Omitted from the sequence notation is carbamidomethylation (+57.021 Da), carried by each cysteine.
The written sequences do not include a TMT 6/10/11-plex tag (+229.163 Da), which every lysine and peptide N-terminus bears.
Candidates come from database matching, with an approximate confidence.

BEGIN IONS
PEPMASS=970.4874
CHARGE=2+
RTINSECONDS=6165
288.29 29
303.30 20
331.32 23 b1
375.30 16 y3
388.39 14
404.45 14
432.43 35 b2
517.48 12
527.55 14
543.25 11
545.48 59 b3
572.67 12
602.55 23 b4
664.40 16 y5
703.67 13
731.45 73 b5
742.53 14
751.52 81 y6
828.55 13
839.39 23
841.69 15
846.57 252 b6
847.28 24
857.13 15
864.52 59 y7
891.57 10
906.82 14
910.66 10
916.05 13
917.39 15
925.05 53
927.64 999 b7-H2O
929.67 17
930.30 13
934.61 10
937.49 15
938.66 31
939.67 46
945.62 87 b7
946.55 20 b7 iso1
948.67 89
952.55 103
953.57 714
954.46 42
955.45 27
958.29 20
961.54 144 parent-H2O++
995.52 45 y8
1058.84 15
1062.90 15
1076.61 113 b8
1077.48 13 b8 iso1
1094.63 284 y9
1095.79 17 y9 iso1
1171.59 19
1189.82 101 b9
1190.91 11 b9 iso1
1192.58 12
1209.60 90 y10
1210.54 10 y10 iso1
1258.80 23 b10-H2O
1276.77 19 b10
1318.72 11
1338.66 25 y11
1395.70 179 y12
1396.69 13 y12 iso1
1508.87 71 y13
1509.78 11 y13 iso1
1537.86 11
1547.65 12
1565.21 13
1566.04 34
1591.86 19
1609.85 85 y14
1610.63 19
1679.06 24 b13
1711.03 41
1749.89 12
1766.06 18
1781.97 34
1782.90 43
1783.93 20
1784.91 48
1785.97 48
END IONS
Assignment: TTLGEDVMLSCELSR
Confidence: confident, 99%
PTMs: only the fixed ones
Calculated monoisotopic mass: 1938.9594 Da
Share of listed intensity explained: 61%
Protein match: Obscurin (Obscn, A2AAJ9)
Order not shown by the fragments: C11-E12, S14-R15

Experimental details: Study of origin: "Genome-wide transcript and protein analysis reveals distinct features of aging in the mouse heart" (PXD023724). Material from Mus musculus was analysed. Sample details: strain: Diversity Outbred; material: heart; mixed in run: 10 mice of ages 6, 12 and 18 months, both sexes. Protein digestion was performed with trypsin. Fragmentation: CID; instrument: Orbitrap Fusion. Fragment masses are of low resolution, good to about 0.5 m/z.